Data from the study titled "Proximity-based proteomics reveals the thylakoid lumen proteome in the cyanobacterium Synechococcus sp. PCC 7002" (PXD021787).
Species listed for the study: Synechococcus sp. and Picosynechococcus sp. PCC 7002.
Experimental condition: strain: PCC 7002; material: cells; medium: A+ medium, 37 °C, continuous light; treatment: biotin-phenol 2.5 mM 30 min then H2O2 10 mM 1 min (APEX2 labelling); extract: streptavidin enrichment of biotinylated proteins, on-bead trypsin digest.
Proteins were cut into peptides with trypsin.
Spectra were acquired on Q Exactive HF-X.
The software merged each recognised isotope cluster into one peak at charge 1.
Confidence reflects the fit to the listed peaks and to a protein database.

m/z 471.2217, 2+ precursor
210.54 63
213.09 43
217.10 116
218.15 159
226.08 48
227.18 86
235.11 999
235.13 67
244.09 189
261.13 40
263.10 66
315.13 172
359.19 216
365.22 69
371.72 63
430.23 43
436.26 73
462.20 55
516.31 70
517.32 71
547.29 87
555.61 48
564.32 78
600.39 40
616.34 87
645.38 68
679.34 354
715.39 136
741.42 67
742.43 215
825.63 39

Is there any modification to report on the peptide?
Modifications to report: none.

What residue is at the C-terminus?
Lysine [K].

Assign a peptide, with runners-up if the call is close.
DFDQAFAK
Conf.: confident

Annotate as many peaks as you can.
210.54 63 ?
213.09 43 ?
217.10 116 ?
218.15 159 y2+
226.08 48 ?
227.18 86 ?
235.11 999 a2+
235.13 67 ?
244.09 189 int. DQ
261.13 40 ?
263.10 66 b2+
315.13 172 int. DQA
359.19 216 ?
365.22 69 y3+
371.72 63 ?
430.23 43 ?
436.26 73 y4+
462.20 55 int. FDQA
516.31 70 ?
517.32 71 ?
547.29 87 y5-NH3+
555.61 48 ?
564.32 78 y5+
600.39 40 ?
616.34 87 ?
645.38 68 ?
679.34 354 y6+
715.39 136 ?
741.42 67 ?
742.43 215 ?
825.63 39 ?

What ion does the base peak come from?
The peak at m/z 235.11 is assigned to a2+, which represents the first 2 residues (DF), charge 1+, minus CO.

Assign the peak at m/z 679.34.
The identity of the m/z 679.34 peak is y6+: the last 6 residues (DQAFAK), charge 1+.

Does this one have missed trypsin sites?
No missed sites.

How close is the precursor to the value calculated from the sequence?
The deviation from the calculated m/z of 471.2218 is -0.2 ppm.